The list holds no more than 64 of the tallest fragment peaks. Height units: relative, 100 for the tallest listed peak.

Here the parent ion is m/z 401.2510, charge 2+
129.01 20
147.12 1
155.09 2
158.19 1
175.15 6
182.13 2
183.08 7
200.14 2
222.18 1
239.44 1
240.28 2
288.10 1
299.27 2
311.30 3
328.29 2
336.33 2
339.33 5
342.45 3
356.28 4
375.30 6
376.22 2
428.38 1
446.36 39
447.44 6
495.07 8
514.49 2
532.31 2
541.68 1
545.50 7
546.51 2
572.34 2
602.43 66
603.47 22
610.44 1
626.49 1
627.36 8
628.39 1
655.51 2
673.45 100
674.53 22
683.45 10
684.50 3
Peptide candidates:
1) KAGVASLR (almost certain, 99%)
Mods: none
Backbone bonds with an ion: 6 of 7
Protein match: ATP synthase subunit delta (atpH, P37811)
Protein positions: 132-139
Protein's organism: Bacillus subtilis
Order not shown by the fragments: S6-L7
Fragment assignments: 175.15 -> y1, 183.08 -> b2-NH3, 200.14 -> b2, 339.33 -> b4-NH3, 356.28 -> b4, 375.30 -> y3, 376.22 -> y3 iso1, 446.36 -> y4, 447.44 -> y4 iso1, 545.50 -> y5, 546.51 -> y5 iso1, 602.43 -> y6, 603.47 -> y6 iso1, 627.36 -> b7, 628.39 -> b7 iso1, 655.51 -> y7-H2O, 673.45 -> y7, 674.53 -> y7 iso1

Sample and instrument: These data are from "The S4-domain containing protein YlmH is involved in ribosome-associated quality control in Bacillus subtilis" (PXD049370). The sample comes from Bacillus subtilis subsp. subtilis str. 168. Recorded for this sample: strain: 168; material: cells; medium: LB; extract: anti-FLAG affinity pull-down, in-gel tryptic digest. Protein digestion was performed with trypsin. What were the spectra measured on? Q Exactive Plus. Expect fragment mass errors of up to 0.5 m/z.